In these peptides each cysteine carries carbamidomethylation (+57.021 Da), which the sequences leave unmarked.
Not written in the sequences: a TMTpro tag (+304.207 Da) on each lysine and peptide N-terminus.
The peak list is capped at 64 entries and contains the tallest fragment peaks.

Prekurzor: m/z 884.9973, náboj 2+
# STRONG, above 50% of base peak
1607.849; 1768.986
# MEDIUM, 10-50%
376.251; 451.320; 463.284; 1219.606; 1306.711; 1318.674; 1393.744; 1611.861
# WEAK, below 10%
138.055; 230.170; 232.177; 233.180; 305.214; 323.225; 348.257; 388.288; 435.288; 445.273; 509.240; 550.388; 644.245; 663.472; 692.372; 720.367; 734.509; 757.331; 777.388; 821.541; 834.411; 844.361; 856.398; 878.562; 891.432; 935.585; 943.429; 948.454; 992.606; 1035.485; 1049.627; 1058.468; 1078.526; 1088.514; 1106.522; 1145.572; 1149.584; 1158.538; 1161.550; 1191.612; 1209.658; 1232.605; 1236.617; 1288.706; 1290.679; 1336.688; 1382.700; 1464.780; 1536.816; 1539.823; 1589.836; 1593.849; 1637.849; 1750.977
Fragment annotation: 305.21 (intact tag) | 348.26 (a1) | 376.25 (b1) | 435.29 (a2) | 445.27 (b2-H2O) | 451.32 (y1) | 463.28 (b2) | 550.39 (y2) | 663.47 (y3) | 692.37 (a4) | 720.37 (b4) | 734.51 (y4) | 777.39 (b5) | 821.54 (y5) | 834.41 (b6) | 878.56 (y6) | 891.43 (b7) | 935.59 (y7) | 948.45 (b8) | 992.61 (y8) | 1035.49 (b9) | 1049.63 (y9) | 1078.53 (a10) | 1088.51 (b10-H2O) | 1106.52 (b10) | 1191.61 (a11) | 1209.66 (y10) | 1219.61 (b11) | 1288.71 (y11-H2O) | 1290.68 (a12) | 1306.71 (y11) | 1318.67 (b12) | 1393.74 (y12) | 1768.99 (parent)
Rank 1: ASPCGGGGSALVK - near certain, 99%
Modified residues: only the fixed ones; Chemical formula: C63[13C]14H131N17[15N]4O23S; Precursor mass error: +0.1 ppm; Residues whose order the peaks leave open: none

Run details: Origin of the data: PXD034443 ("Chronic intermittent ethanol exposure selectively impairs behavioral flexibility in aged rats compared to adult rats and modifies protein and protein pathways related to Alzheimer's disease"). Biological source: Rattus norvegicus. The sample: material: hippocampus; time: aged (70 weeks old at start); tmt mix: ethanol gavage and water gavage rats; fraction: 7. Protease for the digest: trypsin. Instrument | Q Exactive HF.